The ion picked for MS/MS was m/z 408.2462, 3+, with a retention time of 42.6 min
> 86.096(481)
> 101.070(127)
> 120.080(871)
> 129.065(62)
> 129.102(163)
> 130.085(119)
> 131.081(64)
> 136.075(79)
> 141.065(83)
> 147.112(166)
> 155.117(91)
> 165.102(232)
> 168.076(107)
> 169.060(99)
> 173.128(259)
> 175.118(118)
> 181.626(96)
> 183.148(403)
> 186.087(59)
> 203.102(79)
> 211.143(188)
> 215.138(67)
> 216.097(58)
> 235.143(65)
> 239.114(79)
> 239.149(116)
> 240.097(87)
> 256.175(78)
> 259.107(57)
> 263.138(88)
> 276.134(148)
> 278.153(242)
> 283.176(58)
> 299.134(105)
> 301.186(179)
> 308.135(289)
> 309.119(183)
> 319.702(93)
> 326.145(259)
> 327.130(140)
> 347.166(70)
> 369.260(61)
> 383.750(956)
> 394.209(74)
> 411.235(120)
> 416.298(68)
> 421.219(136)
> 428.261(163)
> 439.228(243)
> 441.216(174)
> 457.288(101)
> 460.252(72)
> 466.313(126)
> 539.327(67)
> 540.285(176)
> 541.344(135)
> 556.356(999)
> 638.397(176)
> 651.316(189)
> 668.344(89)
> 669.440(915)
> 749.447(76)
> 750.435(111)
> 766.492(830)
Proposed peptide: QGASIPLVRPGK
How sure: 0.99
Modifications: none
Chemical formula: C54H95N17O15
Theoretical neutral mass: 1221.7194 Da
Explained intensity: 58%
Backbone bonds with an ion: 7 of 11
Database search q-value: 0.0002
Neutral mass: 1221.717 Da
Peak assignments:
y5	556.356
y7^2+	383.750
y6	669.440
y7	766.492
immonium L/I	86.096
internal IP-CO	183.148
b4-H2O	326.145
b5-H2O	439.228
internal IP	211.143
y3	301.186
y1	147.112
y1-H2O	129.102
b4-NH3	327.130
a1	101.070
internal PLVR	466.313
y1-NH3	130.085
b2-H2O	168.076
y4	457.288
b2-NH3	169.060
b3-NH3	240.097
b3-H2O	239.114
internal VR	256.175
y5-NH3	539.327
internal GA	129.065
internal LVR	369.260
b2	186.087
y3-H2O	283.176
internal GAS	216.097

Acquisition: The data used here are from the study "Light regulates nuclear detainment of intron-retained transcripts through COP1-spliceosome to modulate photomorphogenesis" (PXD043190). Organism of origin: Arabidopsis thaliana. Recorded for this sample: genotype: DCS3 overexpression (HA tag); treatment: immunoprecipitation bait DCS3 (HA tag). Protease used: trypsin. MS instrument: Orbitrap Fusion | fragmentation: HCD.